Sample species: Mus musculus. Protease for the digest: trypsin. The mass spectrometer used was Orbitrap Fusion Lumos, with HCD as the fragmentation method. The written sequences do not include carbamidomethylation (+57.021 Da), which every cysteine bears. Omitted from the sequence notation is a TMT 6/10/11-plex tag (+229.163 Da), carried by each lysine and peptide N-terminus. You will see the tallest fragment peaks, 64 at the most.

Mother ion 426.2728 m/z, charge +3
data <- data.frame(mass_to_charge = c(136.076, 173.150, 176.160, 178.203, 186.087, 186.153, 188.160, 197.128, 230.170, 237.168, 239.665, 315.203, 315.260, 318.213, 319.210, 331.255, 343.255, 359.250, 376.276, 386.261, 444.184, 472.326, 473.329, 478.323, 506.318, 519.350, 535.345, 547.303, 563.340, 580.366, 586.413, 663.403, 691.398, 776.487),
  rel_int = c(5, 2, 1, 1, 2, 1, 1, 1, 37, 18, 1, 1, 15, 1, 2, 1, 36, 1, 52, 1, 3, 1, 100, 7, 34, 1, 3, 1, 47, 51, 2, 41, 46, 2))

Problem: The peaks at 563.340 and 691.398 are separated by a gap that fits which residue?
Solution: The spacing of 128.058 matches glutamine (Q), whose residue mass is 128.059.

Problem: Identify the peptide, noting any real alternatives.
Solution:
  LYGQLPK | 99%

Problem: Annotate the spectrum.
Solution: {"376.276": "y1", "473.329": "y2", "237.168": "y2(2+)", "586.413": "y3", "343.255": "b1", "506.318": "b2", "563.340": "b3", "691.398": "b4", "359.250": "y1-NH3", "315.260": "a1", "478.323": "a2", "535.345": "a3", "663.403": "a4", "186.087": "int(GQ)", "136.076": "Imm-Y", "230.170": "whole tag"}

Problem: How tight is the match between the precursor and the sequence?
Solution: The m/z calculates to 426.2725, so the error is +0.7 ppm.

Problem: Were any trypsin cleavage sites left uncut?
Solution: No, none.

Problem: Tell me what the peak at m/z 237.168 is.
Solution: m/z 237.168 represents y2(2+), namely the last 2 residues (PK), charge 2+.

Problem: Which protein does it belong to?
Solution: Glutathione S-transferase P 2 (Gstp2, P46425), residues 49 to 55 (other genes whose proteins hold it: 1).